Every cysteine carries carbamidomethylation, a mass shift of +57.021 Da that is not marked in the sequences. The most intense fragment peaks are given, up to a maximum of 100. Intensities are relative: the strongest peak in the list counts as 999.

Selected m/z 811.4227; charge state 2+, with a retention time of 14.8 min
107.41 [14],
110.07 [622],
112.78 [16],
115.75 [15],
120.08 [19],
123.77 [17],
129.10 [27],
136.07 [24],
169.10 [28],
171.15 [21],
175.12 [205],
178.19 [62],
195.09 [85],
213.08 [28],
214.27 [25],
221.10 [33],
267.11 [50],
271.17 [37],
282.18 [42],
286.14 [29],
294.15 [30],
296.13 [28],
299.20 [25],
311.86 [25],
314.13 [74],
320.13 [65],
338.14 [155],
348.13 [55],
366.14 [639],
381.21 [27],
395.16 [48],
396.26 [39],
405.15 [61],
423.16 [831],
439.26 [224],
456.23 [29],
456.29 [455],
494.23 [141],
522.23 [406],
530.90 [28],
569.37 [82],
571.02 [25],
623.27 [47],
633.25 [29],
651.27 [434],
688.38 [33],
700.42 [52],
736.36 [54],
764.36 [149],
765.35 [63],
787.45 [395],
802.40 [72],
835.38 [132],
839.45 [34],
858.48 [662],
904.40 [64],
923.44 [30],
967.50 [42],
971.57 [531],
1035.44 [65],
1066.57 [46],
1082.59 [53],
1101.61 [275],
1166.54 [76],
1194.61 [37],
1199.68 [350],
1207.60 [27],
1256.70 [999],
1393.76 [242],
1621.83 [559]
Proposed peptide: (+42.01)-GDHGLELASMIPALR
Assignment confidence: 0.98
PTMs: acetylation on the N-terminus | Molecular formula: C70H116N20O22S | Calculated mass: 1620.8294 Da | Observed mass: 1620.831 Da
Peak identities:
- imm H, 110.07
- int PA, 169.10
- y1, 175.12
- int HG, 195.09
- y2-NH3, 271.17
- int IPA, 282.18
- y4-NH3, 439.26
- y4, 456.29
- a5, 494.23
- b5, 522.23
- y5, 569.37
- b6, 651.27
- y6, 700.42
- a7, 736.36
- b7, 764.36
- y7, 787.45
- y8, 858.48
- y9, 971.57
- b11, 1166.54
- prec, 1621.83

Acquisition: The enzyme used for digestion was trypsin. Instrument of acquisition: Orbitrap Fusion Lumos.